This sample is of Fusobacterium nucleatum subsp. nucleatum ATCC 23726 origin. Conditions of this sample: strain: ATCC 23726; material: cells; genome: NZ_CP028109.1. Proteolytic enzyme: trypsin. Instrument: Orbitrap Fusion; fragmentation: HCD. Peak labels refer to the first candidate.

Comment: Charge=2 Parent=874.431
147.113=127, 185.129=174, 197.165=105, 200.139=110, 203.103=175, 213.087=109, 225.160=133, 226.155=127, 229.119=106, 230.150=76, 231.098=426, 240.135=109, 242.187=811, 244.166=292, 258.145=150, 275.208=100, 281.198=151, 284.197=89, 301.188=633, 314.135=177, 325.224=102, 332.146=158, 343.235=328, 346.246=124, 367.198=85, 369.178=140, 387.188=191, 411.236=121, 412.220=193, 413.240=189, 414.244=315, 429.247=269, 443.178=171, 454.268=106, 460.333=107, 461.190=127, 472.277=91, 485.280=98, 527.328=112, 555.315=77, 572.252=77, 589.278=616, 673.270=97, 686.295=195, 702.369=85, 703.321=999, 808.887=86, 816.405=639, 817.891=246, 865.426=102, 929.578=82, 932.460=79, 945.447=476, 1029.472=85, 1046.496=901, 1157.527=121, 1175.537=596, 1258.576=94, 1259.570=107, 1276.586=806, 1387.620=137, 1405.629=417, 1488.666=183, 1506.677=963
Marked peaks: [(147.113, "y1"), (203.103, "int(TE-28)"), (213.087, "int(TE-18)"), (225.160, "b2-17"), (226.155, "y2-18"), (230.150, "int(KT)"), (231.098, "int(TE)"), (242.187, "b2"), (244.166, "y2"), (301.188, "y3"), (314.135, "int(TET-18)"), (325.224, "b3-18"), (332.146, "int(TET)"), (343.235, "b3"), (411.236, "y4-18"), (412.220, "y4-17"), (429.247, "y4"), (454.268, "b4-18"), (461.190, "int(TETE)"), (472.277, "b4"), (555.315, "b5-18"), (572.252, "y5-17"), (589.278, "y5"), (686.295, "y6-17"), (702.369, "b6"), (703.321, "y6"), (808.887, "y14-18^2+"), (816.405, "y7"), (817.891, "y14^2+"), (865.426, "precursor-18^2+"), (932.460, "b8"), (945.447, "y8"), (1029.472, "y9-17"), (1046.496, "y9"), (1157.527, "y10-18"), (1175.537, "y10"), (1258.576, "y11-18"), (1259.570, "y11-17"), (1276.586, "y11"), (1387.620, "y12-18"), (1405.629, "y12"), (1488.666, "y13-18"), (1506.677, "y13")]
Peptide candidates:
  LKTETETEINC(cam)QGPK 99%
Organism: Fusobacterium nucleatum
Stretches of unproven order: none